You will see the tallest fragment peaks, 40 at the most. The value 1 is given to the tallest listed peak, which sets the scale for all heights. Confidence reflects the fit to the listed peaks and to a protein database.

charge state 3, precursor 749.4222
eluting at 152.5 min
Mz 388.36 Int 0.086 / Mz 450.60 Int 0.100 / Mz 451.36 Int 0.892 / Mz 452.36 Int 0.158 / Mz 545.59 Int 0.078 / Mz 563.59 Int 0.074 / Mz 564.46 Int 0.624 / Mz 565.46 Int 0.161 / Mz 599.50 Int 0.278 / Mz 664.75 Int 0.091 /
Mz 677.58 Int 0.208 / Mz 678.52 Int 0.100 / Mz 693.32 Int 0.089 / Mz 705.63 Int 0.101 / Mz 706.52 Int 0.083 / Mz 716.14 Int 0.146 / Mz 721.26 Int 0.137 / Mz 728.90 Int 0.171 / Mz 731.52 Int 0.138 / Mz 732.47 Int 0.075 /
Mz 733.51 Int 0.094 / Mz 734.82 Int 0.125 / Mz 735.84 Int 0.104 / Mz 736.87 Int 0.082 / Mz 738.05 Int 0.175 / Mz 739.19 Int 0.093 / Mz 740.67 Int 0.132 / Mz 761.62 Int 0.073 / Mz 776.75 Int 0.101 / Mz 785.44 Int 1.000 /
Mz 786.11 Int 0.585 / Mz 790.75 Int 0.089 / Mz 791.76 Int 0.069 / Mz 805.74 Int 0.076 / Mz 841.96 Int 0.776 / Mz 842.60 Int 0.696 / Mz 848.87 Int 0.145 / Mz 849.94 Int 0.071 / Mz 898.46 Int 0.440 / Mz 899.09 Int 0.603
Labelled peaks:
m/z 451.36: y1
m/z 564.46: y2
m/z 677.58: y3
m/z 790.75: y4
m/z 599.50: b8(2+)
m/z 664.75: b9(2+)
m/z 728.90: b10(2+)
m/z 785.44: b11(2+)
m/z 841.96: b12(2+)
m/z 898.46: b13(2+) or y13(2+)
m/z 565.46: y2+i
m/z 678.52: y3+i
Call: [TMTpro]-FMQDASNVMQLLLK[TMTpro]
Confidence in the match: 90%
Elemental formula: C88[13C]14H170N20[15N]4O27S2 | Monoisotopic mass: 2245.2460 Da | Precursor error: -0.5 ppm | Intensity explained: 52% | Cleavages seen: 6 of 13 | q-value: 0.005 | Protein match: Ran-binding protein 6 (RANBP6, O60518) | Location: 581-594 | Organism: Homo sapiens | Measured neutral mass: 2245.245 Da | Order taken from the database: F1-V8

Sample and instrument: Origin (species): Homo sapiens. The sample: strain: HEK293T; material: cultured cells; extract: AHA-labelled newly synthesized proteins, streptavidin enrichment. For digestion, trypsin was used. Fragmentation by CID; spectra measured on Orbitrap Fusion Lumos. Fragment masses are of low resolution, good to about 0.5 m/z.